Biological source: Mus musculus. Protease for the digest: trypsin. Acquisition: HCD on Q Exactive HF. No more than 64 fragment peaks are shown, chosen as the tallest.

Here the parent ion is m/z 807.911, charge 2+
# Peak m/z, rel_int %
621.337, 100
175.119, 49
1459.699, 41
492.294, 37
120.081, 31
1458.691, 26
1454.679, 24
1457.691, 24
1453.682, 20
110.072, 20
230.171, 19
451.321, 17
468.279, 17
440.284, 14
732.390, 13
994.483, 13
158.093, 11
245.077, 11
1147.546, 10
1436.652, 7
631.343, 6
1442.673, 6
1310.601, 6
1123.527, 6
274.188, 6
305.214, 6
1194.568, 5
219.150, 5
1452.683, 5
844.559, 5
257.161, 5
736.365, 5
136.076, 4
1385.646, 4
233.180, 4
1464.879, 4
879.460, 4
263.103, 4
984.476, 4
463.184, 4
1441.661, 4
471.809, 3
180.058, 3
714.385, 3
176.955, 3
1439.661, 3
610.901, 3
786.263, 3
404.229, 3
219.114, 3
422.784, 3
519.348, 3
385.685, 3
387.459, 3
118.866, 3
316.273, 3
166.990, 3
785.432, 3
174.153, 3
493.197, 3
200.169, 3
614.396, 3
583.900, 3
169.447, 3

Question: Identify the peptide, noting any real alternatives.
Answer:
* [TMTpro]-YYTFDEAFVR: 99%

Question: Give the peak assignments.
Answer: Imm-F at 120.08; Imm-Y at 136.08; y1-17 at 158.09; y1 at 175.12; internal AF at 219.11; internal DE at 245.08; y2-17 at 257.16; internal FD at 263.10; y2 at 274.19; intact tag at 305.21; y3-17 at 404.23; a1 at 440.28; internal FDEA at 463.18; b1 at 468.28; y4 at 492.29; internal TFDE at 493.20; y5 at 621.34; b2 at 631.34; b3-18 at 714.39; b3 at 732.39; y6 at 736.37; b4 at 879.46; y8 at 984.48; b5 at 994.48; b6 at 1123.53; y9 at 1147.55; b7 at 1194.57

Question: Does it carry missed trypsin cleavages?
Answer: Zero missed sites.

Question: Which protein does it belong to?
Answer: Acidic fibroblast growth factor intracellular-binding protein (Fibp, Q9JI19), residues 96 to 105.